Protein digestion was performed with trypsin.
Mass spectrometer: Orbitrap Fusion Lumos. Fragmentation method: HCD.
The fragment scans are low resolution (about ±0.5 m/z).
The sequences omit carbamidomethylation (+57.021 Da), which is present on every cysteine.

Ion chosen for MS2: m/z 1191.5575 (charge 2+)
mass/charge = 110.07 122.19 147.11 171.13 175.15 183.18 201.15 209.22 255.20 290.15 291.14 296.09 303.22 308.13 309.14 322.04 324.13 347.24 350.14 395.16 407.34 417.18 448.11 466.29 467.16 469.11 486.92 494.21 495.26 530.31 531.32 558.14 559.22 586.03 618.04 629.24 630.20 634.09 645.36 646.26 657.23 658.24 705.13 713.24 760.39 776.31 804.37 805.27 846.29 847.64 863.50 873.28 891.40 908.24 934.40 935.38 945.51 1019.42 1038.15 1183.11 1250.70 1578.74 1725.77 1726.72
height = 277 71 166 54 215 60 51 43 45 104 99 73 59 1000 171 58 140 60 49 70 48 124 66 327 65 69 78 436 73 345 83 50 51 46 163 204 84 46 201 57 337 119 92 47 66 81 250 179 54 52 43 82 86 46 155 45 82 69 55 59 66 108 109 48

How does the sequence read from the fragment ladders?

The precursor has m/z 1191.5575 and charge 2+, which gives a neutral mass of 2381.100 Da.

y ladder, starting at 19.018 for water plus a proton, read from the C-terminus:
y1 175.15: +156.13 = R
y2 303.22: +128.07 = K/Q
y3 417.18: +113.96 = N
y4 530.31: +113.13 = L/I
y5 645.36: +115.05 = D
y6 760.39: +115.03 = D
y8 934.40: +174.01 = perhaps S + S
y? 1578.74: +644.34 = a stretch of undetermined residues
y? 1725.77: +147.03 = F
Difference between MH+ and the last y ion: 656.34 = a stretch of undetermined residues

b ladder, read from the N-terminal end, beginning with a proton (1.007):
b2 171.13: +170.12 = a mass that would fit A + V, or G + L/I
b3 308.13: +137.00 = H
b4 494.21: +186.08 = W
b5 657.23: +163.02 = Y
b6 804.37: +147.14 = F
b7 891.40: +87.03 = S
b8 1019.42: +128.02 = K/Q

The complement of y 934.40 lies 429.29 from b 1019.42: a stretch of undetermined residues

Reading, N- to C-terminus: {170.12}HWYFS(K/Q){429.29}{174.01}DDLN(K/Q)R (unresolved stretches are given as masses). Mass does not tell L from I, so L stands for either.

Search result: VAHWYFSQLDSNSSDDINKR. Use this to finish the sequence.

170.12 = VA (calculated 170.106)
429.29 = LDSN (calculated 429.186)
174.01 = SS (calculated 174.064)
Total: 2381.104 Da calculated, 2381.100 Da from the precursor.

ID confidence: 99%
Explained peaks:
y1+	175.15
y2+	303.22
y3+	417.18
y4+	530.31
y5+	645.36
y6+	760.39
y8+	934.40
y14+	1578.74
y15+	1725.77
y17++	1038.15
b2+	171.13
b3+	308.13
b4+	494.21
b5+	657.23
b6+	804.37
b7+	891.40
b8+	1019.42
y10-H2O++	559.22
b3-H2O+	290.15
b7-H2O+	873.28
a4+	466.29
a5+	629.24
a6+	776.31
Imm-H	110.07
b4+ isotope	495.26
y4+ isotope	531.32
y5+ isotope	646.26
b5+ isotope	658.24
y8+ isotope	935.38
y15+ isotope	1726.72